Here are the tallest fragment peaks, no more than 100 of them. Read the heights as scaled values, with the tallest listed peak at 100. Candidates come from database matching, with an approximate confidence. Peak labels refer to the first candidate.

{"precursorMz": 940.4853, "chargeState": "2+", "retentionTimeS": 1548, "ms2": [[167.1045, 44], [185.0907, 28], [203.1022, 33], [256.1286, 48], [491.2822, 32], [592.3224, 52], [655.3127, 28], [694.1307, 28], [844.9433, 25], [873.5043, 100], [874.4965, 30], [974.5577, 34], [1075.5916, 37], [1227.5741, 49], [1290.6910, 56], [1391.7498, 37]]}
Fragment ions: 491.2822 y5 | 592.3224 y6 +T | 873.5043 y9 +PAI | 974.5577 y10 +T | 1075.5916 y11 +T | 1290.6910 y14 +GGT | 1391.7498 y15 +T | 203.1022 b2 +TT | 185.0907 b2-H2O | 256.1286 b3-H2O
Best match: TTATNTGGTTTPAITTTAAK (fairly high)
PTMs: none
Formula: C77H134N22O32
Intensity explained: 69%
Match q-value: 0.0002
Protein match: Probable NAD(P)H dehydrogenase (quinone) FQR1-like 2 (At4g36750, O23207)
Residues: 49-68
Species: Arabidopsis thaliana
Order not shown by the fragments: A3-N5, G7-T9, P12-I14, T16-K20

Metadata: organism=Arabidopsis thaliana. The study examines how Rubisco large subunit (RbcL) in Arabidopsis is processed at its N-terminus by chloroplast aminopeptidases (MetAP1C, AMPP2) and the acetyltransferase GNAT7. It asks how disrupting this pathway affects Rubisco assembly, stimulation and stability. This dataset is a quantitative proteome analysis related to AMPP2. Protease used: trypsin. Tandem mass spectra were obtained on Orbitrap Exploris 480 by means of HCD fragmentation.